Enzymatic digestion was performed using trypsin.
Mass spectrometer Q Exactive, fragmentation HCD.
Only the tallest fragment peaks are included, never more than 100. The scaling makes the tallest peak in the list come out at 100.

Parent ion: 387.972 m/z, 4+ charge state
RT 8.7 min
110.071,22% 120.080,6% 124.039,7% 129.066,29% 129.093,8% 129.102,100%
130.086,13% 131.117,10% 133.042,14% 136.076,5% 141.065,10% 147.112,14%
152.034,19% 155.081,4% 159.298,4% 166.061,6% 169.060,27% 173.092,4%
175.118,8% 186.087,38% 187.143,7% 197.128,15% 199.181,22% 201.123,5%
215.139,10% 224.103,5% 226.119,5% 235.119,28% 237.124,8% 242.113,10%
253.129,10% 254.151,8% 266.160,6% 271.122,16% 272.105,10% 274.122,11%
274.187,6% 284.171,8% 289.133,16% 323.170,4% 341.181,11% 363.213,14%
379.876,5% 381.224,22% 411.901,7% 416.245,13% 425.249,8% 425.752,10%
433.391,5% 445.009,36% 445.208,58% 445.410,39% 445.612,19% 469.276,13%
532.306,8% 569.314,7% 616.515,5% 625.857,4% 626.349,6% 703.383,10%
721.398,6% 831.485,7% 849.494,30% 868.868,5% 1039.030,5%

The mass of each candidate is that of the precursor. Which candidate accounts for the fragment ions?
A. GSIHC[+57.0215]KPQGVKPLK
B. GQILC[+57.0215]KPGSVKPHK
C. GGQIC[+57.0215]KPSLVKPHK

GQILC[+57.0215]KPGSVKPHK, listed as B. A count of matched b and y ions gives 1 for A, 9 for B and 3 for C.

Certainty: very high, 99%
Ions assigned:
147.112 → y1
284.171 → y2
381.224 → y3
849.494 → y8
425.249 → y8²⁺
569.314 → y10²⁺
379.876 → y10³⁺
625.857 → y11²⁺
186.087 → b2
129.102 → y1-H2O
130.086 → y1-NH3
266.160 → y2-H2O
363.213 → y3-H2O
831.485 → y8-H2O
416.245 → y8-H2O²⁺
169.060 → b2-NH3
224.103 → internal PGS-H2O
242.113 → internal PGS
341.181 → internal PGSV
469.276 → internal PGSVK
110.071 → imm H
133.042 → imm C(cam)